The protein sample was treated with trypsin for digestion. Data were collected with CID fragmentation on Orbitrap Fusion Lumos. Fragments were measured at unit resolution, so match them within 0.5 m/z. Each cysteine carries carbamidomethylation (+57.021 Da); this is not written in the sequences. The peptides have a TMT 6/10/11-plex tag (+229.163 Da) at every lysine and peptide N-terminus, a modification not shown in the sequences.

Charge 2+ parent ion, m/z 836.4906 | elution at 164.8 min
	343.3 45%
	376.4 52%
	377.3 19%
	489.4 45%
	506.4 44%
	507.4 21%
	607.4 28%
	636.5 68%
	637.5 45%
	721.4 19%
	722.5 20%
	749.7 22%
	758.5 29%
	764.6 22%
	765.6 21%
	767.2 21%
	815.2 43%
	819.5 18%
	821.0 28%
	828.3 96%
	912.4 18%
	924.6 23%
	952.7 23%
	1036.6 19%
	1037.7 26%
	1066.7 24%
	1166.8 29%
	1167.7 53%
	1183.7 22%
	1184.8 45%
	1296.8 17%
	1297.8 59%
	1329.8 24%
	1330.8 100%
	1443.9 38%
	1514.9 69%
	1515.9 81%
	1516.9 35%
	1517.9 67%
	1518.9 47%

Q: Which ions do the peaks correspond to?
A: [(636.5, "y3+"), (376.4, "y1+"), (343.3, "b1+"), (489.4, "y2+"), (506.4, "b2+"), (1166.8, "y8+"), (607.4, "b3+"), (1329.8, "y9+"), (1183.7, "b8+"), (749.7, "y4+"), (721.4, "b4+"), (1036.6, "b7+"), (819.5, "y5-NH3+ or b5-NH3+"), (1296.8, "b9+")]

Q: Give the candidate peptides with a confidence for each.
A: LYTNDSIFLK [confident, 99%]

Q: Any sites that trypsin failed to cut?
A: No missed sites.